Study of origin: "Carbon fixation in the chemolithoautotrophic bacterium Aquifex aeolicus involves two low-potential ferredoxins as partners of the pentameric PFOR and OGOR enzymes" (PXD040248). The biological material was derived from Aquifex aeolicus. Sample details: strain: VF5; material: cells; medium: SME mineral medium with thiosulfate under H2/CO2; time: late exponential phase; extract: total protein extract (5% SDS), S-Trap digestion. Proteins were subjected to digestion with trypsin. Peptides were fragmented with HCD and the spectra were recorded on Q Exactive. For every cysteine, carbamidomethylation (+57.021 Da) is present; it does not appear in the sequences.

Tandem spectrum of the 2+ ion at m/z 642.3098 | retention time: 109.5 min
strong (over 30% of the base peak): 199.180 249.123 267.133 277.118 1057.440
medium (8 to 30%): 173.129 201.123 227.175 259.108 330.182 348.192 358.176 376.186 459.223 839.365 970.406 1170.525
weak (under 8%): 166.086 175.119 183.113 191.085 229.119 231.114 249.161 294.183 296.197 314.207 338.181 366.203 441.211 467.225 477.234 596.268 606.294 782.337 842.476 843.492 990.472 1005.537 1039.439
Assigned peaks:
ion	m/z
int. IS-CO	173.129
y1	175.119
int. IS-H2O	183.113
a2	199.180
int. IS	201.123
b2	227.175
b3-H2O	296.197
b3	314.207
y2	338.181
y3	467.225
y4	596.268
y6	839.365
y7	970.406
y8-H2O	1039.439
y8	1057.440
y9	1170.525
Plausible peptides:
#1 IISMGWEEYR - 99%
Molecular formula: C58H86N14O17S
Mass error: +2.7 ppm
Matched intensity: 50%
Cleavages seen: 8 of 9
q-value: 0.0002
Source protein: NADH-quinone oxidoreductase subunit F (nuoF, O66841)
Position in protein: 230-239
Species: Aquifex aeolicus
Neutral mass: 1282.605 Da
Cleavage: one end was not made by the enzyme
Order taken from the database: G5-W6